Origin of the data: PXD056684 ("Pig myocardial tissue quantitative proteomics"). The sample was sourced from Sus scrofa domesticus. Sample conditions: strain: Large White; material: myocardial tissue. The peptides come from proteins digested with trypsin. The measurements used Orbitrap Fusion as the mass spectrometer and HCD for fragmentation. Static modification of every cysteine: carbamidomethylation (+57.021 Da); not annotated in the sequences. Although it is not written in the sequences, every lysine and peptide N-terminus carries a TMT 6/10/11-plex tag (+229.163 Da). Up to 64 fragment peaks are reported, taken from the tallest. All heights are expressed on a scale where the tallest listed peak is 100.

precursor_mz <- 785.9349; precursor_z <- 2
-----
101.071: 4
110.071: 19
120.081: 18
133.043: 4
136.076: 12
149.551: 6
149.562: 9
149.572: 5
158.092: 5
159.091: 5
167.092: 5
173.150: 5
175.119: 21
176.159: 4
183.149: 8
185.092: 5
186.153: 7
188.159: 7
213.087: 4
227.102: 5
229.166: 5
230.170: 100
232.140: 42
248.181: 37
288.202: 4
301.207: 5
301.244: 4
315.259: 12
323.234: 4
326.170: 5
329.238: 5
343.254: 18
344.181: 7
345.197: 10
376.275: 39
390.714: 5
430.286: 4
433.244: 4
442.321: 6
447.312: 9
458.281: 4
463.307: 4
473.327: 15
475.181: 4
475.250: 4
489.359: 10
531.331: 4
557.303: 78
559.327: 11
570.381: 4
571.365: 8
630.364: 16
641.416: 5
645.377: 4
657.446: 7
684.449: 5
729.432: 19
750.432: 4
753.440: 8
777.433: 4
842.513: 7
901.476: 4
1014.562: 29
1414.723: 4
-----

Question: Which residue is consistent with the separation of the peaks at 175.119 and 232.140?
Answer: Peak-to-peak difference 57.021; matches glycine (G), residue mass 57.021.

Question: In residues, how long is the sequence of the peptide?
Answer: The peptide is 13 residues long.

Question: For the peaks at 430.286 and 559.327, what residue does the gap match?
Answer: The observed gap, 129.041, agrees with the residue mass of glutamate (E), 129.043.

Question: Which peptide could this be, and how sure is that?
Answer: {"LSEAVLGDPLDGR": 0.99}

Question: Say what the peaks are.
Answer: 230.170 whole tag | 557.303 y5+ | 232.140 y2+ | 1014.562 b8+ | 175.119 y1+ | 729.432 b5+ | 343.254 b1+ | 630.364 b4+ | 315.259 a1+ | 559.327 b3+ | 842.513 b6+ | 326.170 int DPL | 158.092 y1-NH3+ | 531.331 a3+ | 430.286 b2+